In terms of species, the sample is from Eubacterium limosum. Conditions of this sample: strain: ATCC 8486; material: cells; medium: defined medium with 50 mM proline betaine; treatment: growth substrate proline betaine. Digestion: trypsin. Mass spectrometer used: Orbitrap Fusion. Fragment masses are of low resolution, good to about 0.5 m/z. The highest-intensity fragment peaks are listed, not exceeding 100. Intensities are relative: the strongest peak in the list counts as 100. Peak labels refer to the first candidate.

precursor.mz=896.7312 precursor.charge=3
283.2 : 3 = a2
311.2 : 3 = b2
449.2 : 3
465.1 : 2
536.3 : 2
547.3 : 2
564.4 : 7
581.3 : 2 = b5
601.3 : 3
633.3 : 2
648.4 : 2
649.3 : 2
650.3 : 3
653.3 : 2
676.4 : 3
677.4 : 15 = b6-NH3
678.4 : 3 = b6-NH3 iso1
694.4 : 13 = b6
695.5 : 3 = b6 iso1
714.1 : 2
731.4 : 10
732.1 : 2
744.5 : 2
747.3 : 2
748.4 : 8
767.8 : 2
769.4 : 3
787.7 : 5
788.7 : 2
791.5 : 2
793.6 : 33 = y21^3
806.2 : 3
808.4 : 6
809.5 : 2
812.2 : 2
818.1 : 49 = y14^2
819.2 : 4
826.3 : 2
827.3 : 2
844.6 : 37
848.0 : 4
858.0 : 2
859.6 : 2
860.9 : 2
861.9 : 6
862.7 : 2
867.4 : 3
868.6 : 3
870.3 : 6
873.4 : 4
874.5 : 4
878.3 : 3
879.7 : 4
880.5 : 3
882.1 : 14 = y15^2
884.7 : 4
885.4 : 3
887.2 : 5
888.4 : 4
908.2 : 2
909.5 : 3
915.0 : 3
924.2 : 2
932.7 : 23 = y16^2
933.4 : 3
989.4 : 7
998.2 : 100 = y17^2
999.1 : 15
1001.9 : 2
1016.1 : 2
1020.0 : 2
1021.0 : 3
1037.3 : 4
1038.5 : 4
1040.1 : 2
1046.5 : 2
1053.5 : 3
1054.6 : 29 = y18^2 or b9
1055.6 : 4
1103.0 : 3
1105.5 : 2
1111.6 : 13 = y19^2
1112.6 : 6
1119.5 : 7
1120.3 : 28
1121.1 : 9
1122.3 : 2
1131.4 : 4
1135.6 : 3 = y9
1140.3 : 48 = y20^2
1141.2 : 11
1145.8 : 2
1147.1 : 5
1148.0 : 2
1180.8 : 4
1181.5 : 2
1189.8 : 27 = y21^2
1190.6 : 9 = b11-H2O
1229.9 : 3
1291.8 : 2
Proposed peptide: FYVGNIMTQPGETDGYTQC[+57.0215]DHVR [firm]
Formula: C115H170N32O39S2; Calculated mass: 2687.1744 Da; Mass error: -1.0 ppm; Measured neutral mass: 2687.172 Da; Order taken from the database: F1-Y2, P10-D14, G15-R23